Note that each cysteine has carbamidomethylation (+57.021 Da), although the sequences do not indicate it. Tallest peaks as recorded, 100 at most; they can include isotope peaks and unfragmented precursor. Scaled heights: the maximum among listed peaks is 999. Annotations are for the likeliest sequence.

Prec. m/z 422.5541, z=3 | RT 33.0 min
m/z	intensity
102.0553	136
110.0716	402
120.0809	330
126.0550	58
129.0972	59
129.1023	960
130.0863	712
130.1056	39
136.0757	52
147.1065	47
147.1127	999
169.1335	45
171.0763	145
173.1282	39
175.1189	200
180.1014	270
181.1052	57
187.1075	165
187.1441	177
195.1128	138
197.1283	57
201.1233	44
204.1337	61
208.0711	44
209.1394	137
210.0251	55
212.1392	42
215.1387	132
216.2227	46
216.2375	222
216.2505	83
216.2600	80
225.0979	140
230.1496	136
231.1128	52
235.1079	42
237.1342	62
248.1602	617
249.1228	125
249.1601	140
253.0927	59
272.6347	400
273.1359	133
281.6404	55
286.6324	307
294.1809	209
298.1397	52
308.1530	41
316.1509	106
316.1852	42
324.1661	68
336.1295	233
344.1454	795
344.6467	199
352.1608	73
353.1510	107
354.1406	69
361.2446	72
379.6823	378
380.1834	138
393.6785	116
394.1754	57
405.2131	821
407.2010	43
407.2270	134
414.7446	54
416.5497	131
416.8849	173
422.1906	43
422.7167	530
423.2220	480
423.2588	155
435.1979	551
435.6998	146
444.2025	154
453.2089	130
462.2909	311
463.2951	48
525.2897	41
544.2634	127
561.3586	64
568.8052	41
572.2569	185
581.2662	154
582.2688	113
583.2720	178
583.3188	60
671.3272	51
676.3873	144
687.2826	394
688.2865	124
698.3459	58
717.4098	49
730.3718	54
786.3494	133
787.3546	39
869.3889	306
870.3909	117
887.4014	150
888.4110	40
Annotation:
147.1127	y1+ +K
248.1602	y2+ +T
361.2446	y3+ +I
462.2909	y4+ +T
561.3586	y5+ +V
676.3873	y6+ +D
407.2270	y7++ +H
525.2897	y9++ +HV
568.8052	y10++ +S
354.1406	b3+ +ESH
453.2089	b4+ +V
353.1510	b6++ +HD
129.1023	y1-H2O+
130.0863	y1-NH3+
230.1496	y2-H2O+
336.1295	b3-H2O+
435.1979	b4-H2O+
572.2569	b5-H2O+
286.6324	b5-H2O++
687.2826	b6-H2O+
344.1454	b6-H2O++
786.3494	b7-H2O+
393.6785	b7-H2O++
887.4014	b8-H2O+
444.2025	b8-H2O++
102.0553	a1+
416.5497	p-H2O+++
173.1282	internal VT-CO
187.1441	internal TI-CO
197.1283	internal TI-H2O
201.1233	internal VT
209.1394	internal HV-CO
215.1387	internal TI
225.0979	internal SH
237.1342	internal HV
253.0927	internal HD
298.1397	internal DVT-H2O
316.1509	internal DVT
316.1852	internal TIT
324.1661	internal SHV
352.1608	internal VHD
110.0716	imm H
130.1056	y1-H2O+ isotope
344.6467	b6-H2O++ isotope
416.8849	p-H2O+++ isotope
463.2951	y4+ isotope
688.2865	b6-H2O+ isotope
787.3546	b7-H2O+ isotope
888.4110	b8-H2O+ isotope
First choice: ESHVHDVTITK
Conf.: very high
Modifications: none | Formula: C54H88N16O19 | Precursor error: -0.5 ppm | Explained intensity: 57% | Cleavages seen: 10 of 10 | Source protein: Inosine-5'-monophosphate dehydrogenase (guaB, B9L902) | Protein positions: 465-475 | Stretches of unproven order: none

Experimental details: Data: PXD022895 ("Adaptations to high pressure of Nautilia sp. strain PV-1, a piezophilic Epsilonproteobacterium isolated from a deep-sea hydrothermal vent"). The sample originates from Nautilia sp. PV-1. Experimental condition: strain: PV-1; material: cells; genome: NZ_CP026530. The proteins were cleaved with trypsin. The instrument was Q Exactive HF.